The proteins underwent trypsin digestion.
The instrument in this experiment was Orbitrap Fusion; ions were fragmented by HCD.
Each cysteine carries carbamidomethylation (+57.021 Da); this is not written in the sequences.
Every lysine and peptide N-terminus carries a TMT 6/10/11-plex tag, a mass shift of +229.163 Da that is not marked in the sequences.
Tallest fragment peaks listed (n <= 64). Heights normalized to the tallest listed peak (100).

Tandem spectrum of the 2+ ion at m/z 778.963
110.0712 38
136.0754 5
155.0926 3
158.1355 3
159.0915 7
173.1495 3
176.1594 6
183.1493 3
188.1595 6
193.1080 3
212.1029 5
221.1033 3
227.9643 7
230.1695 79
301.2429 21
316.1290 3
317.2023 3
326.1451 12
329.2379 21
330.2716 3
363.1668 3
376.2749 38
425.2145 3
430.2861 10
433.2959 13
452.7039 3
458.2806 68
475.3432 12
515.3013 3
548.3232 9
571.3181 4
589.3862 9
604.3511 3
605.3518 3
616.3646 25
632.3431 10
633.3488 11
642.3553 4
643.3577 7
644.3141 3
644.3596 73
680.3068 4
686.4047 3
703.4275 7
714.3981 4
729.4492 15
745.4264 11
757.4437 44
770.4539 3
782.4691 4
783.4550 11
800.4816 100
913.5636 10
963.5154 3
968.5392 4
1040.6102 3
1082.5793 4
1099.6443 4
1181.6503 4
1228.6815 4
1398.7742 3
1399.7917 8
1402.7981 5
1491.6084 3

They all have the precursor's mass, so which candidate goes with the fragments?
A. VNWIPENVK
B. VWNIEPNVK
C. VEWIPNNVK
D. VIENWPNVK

C, i.e. VEWIPNNVK. Tally of matched b and y ions: 8 for A, 8 for B, 15 for C and 8 for D.

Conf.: 0.99
What each peak is:
- 800.4816: y5
- 230.1695: cleaved tag
- 644.3596: b3
- 458.2806: b2
- 757.4437: b4
- 376.2749: y1
- 616.3646: a3
- 301.2429: a1
- 329.2379: b1
- 729.4492: a4
- 475.3432: y2
- 326.1451: int(PNN)
- 783.4550: y5-NH3
- 430.2861: a2
- 913.5636: y6
- 589.3862: y3
- 703.4275: y4
- 159.0915: imm W
- 212.1029: int(PN)
- 1228.6815: y8
- 1082.5793: b7
- 968.5392: b6
- 1181.6503: b8
- 1099.6443: y7
- 770.4539: p-NH3++
- 425.2145: int(PNNV)
- 316.1290: int(EW)
- 686.4047: y4-NH3